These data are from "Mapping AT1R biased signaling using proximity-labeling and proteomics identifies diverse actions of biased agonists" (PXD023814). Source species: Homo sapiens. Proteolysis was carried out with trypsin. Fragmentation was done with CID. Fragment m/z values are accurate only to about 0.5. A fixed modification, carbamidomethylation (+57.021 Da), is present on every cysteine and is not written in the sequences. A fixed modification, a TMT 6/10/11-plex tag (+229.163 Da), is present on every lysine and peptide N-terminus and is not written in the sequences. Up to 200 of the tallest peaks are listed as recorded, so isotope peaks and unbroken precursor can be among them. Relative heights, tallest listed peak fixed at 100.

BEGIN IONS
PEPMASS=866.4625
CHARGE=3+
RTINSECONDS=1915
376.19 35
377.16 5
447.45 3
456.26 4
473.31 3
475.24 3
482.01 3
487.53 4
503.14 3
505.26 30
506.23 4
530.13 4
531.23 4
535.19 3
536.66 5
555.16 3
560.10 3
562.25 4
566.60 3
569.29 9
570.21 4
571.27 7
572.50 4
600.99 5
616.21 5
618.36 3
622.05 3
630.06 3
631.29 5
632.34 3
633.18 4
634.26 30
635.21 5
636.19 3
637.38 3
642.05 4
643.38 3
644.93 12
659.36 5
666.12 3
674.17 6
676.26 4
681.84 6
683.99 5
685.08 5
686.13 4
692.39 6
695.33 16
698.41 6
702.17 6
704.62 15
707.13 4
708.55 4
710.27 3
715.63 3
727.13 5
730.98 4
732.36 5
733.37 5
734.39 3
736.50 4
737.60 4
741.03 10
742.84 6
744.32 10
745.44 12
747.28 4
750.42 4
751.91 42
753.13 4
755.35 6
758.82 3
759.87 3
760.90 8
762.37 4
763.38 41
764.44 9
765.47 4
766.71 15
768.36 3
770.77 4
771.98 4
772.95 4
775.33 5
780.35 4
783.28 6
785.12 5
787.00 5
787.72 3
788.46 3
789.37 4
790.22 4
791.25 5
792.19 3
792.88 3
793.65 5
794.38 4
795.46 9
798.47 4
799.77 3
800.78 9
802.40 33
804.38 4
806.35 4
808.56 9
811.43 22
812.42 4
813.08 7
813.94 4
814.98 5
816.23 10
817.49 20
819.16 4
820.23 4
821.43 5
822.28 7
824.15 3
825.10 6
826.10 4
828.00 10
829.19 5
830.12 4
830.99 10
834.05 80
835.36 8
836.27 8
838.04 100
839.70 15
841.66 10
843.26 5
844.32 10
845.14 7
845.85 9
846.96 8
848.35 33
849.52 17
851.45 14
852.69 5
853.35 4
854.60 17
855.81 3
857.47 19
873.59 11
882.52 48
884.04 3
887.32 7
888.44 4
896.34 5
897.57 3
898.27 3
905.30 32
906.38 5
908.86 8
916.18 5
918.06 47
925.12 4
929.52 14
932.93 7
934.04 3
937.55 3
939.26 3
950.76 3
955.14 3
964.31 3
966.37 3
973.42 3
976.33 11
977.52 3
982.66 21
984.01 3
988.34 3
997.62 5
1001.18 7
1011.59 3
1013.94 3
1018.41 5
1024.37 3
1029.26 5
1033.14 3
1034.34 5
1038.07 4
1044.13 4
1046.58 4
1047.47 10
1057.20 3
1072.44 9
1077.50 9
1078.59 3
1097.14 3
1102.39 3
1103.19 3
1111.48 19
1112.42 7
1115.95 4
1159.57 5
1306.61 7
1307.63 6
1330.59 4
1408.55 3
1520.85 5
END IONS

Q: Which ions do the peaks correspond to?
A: 376.19 (y1) | 505.26 (y2) | 634.26 (y3) | 905.30 (y6) | 976.33 (y7) | 1077.50 (y8) | 698.41 (b4) | 1072.44 (b8) | 1159.57 (b9) | 1306.61 (b10) | 704.62 (b11++) | 811.43 (b13++) | 882.52 (b15++) | 918.06 (b16++) | 982.66 (b17++) | 1047.47 (b18++) | 1111.48 (b19++) | 644.93 (b10-H2O++) | 695.33 (b11-H2O++) | 751.91 (b12-H2O++) | 802.40 (b13-H2O++) | 838.04 (b14-H2O++) | 873.59 (b15-H2O++) | 763.38 (y4 or y12++) | 377.16 (y1 isotope) | 506.23 (y2 isotope) | 635.21 (y3 isotope) | 906.38 (y6 isotope) | 977.52 (y7 isotope) | 1078.59 (y8 isotope) | 1307.63 (b10 isotope)

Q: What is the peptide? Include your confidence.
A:
1) IQVQSSEASFTLTAAAEEEK, 0.99

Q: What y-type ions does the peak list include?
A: y1, y2, y3, y6, y7 and y8.

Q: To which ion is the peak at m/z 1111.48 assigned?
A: m/z 1111.48 is identified as b19++, representing the first 19 residues (IQVQSSEASFTLTAAAEEE), charge 2+.